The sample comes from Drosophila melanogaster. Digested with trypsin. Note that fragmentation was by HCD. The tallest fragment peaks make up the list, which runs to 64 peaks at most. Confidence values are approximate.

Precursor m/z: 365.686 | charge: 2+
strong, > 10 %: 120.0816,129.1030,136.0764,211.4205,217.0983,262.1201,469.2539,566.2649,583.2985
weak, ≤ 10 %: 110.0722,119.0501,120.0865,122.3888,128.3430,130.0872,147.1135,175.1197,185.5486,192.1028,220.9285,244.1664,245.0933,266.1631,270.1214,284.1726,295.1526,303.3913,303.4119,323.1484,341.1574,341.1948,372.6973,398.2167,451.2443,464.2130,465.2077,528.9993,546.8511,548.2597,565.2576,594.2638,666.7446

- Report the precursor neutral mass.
  729.357 Da, from (m/z − 1.00728) × 2.

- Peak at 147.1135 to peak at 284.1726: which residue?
  Observed 137.0591, residue mass 137.0589, matched to histidine (H).

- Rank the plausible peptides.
  FNAGGHK
Confidence: firm

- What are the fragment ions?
  imm. H: 110.07
imm. F: 120.08
y1-H2O: 129.10
y1-NH3: 130.09
y1: 147.11
b2-NH3: 245.09
b2: 262.12
y2-H2O: 266.16
y2: 284.17
int. AGGH: 323.15
y3: 341.19
y4: 398.22
y5: 469.25
y6-NH3: 566.26
y6: 583.30

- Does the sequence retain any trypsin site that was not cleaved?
  No missed cleavages.

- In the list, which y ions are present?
  y1, y2, y3, y4, y5 and y6.